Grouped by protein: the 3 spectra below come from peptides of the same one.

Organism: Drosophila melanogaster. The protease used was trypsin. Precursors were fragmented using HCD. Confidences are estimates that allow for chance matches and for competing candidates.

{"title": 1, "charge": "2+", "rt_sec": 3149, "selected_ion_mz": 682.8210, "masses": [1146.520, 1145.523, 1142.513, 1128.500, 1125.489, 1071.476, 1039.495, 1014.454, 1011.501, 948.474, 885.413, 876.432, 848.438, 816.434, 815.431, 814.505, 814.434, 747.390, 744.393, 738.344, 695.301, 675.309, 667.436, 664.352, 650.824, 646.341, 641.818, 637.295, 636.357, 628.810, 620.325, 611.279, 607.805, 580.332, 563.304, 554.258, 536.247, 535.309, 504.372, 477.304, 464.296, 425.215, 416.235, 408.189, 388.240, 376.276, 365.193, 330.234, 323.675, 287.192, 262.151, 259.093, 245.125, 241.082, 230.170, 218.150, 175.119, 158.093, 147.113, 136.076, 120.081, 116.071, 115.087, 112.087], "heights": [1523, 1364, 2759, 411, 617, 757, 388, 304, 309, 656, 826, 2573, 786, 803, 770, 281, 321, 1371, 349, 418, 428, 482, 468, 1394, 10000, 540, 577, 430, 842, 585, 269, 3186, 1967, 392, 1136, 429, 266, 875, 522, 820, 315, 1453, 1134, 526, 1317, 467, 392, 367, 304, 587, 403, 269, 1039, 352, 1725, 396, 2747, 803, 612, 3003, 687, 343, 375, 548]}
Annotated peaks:
y1 +R	175.119
y2 +S	262.151
y3 +Y	425.215
y4 +E	554.258
b1 +[TMT6plex]-G	287.192
b2 +E	416.235
b3 +F	563.304
b4 +T	664.352
y1-NH3	158.093
y2-NH3	245.125
y3-NH3	408.189
y4-H2O	536.247
y5-CH4SO	637.295
y6-CH4SO	738.344
y7-CH4SO	885.413
y8-CH4SO	1014.454
b4-H2O	646.341
b5-CH4SO	747.390
b6-CH4SO	876.432
b7-CH4SO	1039.495
a2	388.240
a3	535.309
a4	636.357
precursor-CH4SO++	650.824
R-NH3 immonium	112.087
F immonium	120.081
Y immonium	136.076
cleaved tag	230.170
Interpretation: [TMT6plex]-GEFTM[Oxidation]EYSR (0.99)

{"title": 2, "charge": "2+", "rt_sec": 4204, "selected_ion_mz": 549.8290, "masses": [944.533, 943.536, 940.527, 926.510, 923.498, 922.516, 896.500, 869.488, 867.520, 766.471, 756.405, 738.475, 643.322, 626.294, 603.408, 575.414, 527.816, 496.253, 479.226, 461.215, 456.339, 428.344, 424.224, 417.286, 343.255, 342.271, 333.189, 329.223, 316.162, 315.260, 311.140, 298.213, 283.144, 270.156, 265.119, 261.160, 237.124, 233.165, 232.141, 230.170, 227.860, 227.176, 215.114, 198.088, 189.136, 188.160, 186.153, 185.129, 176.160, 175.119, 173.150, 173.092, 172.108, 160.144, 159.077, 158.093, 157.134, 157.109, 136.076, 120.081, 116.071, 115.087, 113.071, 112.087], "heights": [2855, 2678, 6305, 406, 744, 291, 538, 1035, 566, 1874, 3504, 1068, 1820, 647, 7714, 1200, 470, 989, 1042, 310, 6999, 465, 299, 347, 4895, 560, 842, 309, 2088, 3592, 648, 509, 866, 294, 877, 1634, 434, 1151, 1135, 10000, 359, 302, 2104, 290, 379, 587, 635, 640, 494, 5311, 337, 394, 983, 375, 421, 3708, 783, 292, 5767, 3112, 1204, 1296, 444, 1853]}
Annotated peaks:
y1 +R	175.119
y2 +G	232.141
y3 +T	333.189
y4 +Y	496.253
y5 +F	643.322
y6 +L	756.405
b1 +[TMT6plex]-I	343.255
b2 +L	456.339
b3 +F	603.408
b4 +Y	766.471
b5 +T	867.520
y1-H2O	157.109
y1-NH3	158.093
y2-NH3	215.114
y3-NH3	316.162
y4-NH3	479.226
y5-NH3	626.294
a1	315.260
a2	428.344
a3	575.414
a4	738.475
int TG	159.077
int LF-CO	233.165
int YT-CO	237.124
int LF	261.160
int YT	265.119
int FY-CO	283.144
int FY	311.140
int LFY	424.224
R-NH3 immonium	112.087
F immonium	120.081
Y immonium	136.076
cleaved tag	230.170
Interpretation: [TMT6plex]-ILFYTGR (0.99)

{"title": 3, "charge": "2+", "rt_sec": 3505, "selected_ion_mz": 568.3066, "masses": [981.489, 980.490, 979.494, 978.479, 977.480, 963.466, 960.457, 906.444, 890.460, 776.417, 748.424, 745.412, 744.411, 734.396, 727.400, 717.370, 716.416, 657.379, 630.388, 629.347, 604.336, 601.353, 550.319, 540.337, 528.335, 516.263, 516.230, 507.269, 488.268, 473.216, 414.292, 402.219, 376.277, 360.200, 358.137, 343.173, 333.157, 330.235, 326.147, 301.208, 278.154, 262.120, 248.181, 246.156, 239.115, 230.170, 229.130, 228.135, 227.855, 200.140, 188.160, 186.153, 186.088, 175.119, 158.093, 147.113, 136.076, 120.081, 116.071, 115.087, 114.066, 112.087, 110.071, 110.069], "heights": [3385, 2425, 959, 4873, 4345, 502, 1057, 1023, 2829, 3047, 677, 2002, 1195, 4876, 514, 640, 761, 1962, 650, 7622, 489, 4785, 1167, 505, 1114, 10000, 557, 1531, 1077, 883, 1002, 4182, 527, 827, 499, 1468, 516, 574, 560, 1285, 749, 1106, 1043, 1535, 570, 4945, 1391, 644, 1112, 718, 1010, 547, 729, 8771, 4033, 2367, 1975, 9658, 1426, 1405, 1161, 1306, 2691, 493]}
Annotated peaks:
y1 +R	175.119
y2 +A	246.156
y3 +N	360.200
y4 +F	507.269
y6 +NI	734.396
b2 +[TMT6plex]-GD	402.219
b3 +N	516.263
b4 +I	629.347
b5 +F	776.417
b6 +N	890.460
y1-NH3	158.093
y2-NH3	229.130
y3-NH3	343.173
y6-NH3	717.370
a3	488.268
a4	601.353
a5	748.424
int NA	186.088
int NI-CO	200.140
int NI	228.135
int FN	262.120
int FNA	333.157
R-NH3 immonium	112.087
F immonium	120.081
cleaved tag	230.170
Interpretation: [TMT6plex]-GDNIFNAR (0.99)

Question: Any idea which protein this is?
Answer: Elongation factor G, mitochondrial (mEFG1, Q9VM33).

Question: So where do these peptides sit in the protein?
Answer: ILFYTGR (62-68), GDNIFNAR (375-382), GEFTMEYSR (705-713).

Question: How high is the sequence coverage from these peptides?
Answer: Coverage: 24 of 745 residues, 3%.